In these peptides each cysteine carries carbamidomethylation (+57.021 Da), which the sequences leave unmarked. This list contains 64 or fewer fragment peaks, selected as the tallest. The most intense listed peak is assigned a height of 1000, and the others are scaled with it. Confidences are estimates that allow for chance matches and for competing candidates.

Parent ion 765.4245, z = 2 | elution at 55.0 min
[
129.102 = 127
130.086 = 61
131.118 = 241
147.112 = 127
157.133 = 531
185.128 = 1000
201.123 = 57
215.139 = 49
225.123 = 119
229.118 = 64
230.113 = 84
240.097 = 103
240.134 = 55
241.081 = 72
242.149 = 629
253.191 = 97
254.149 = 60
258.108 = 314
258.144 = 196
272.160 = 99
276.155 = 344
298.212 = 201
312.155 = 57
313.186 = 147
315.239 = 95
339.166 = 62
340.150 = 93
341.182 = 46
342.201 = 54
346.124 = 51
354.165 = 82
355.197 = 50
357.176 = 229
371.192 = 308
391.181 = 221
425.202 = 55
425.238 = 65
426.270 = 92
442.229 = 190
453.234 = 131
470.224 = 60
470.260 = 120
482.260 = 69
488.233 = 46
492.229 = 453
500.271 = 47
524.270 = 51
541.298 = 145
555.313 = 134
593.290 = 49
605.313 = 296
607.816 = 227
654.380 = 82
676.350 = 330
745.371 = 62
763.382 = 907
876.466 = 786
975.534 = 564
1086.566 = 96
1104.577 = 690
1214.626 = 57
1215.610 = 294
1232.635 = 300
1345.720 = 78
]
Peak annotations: y1-18 = 129.10, y1-17 = 130.09, y1 = 147.11, a2 = 157.13, b2 = 185.13, int IS = 201.12, int LT = 215.14, int EV = 229.12, int QE-28 = 230.11, int QE-18 = 240.10, int IQ = 242.15, int ISA-18 = 254.15, int QE = 258.11, y2-18 = 258.14, int ISA = 272.16, y2 = 276.16, b3 = 298.21, int AIQ = 313.19, int QEV-18 = 339.17, int EVI = 342.20, int TDE = 346.12, int QEV = 357.18, int IQE = 371.19, y3 = 391.18, b4 = 426.27, int AIQE = 442.23, int IQEV = 470.26, y4 = 492.23, b5 = 555.31, y5 = 605.31, y11-18(2+) = 607.82, b6 = 654.38, y6 = 676.35, y7-18 = 745.37, y7 = 763.38, y8 = 876.47, y9 = 975.53, y10-18 = 1086.57, y10 = 1104.58, y11-18 = 1214.63, y11-17 = 1215.61, y11 = 1232.64, y12 = 1345.72
Best candidate: LAIQEVISALTDEK [0.99]
Modifications: none
Elemental formula: C67H116N16O24
Monoisotopic mass: 1528.8348 Da
Precursor mass error: -0.3 ppm
Intensity explained: 86%
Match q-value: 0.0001
Taxon: Acetivibrio thermocellus

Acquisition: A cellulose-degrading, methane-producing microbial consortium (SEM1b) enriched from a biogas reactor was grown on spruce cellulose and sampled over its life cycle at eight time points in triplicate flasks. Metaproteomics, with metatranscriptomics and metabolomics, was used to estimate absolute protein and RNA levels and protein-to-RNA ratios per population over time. Recorded for this sample: organism: SEM1b microbial consortium (Ruminiclostridium thermocellum, Coprothermobacter proteolyticus, Methanothermobacter thermautotrophicus and others); material: cells from culture; medium: spruce cellulose medium; time: 13 h. Digestion protease: trypsin. MS/MS on Q Exactive, fragmentation by HCD.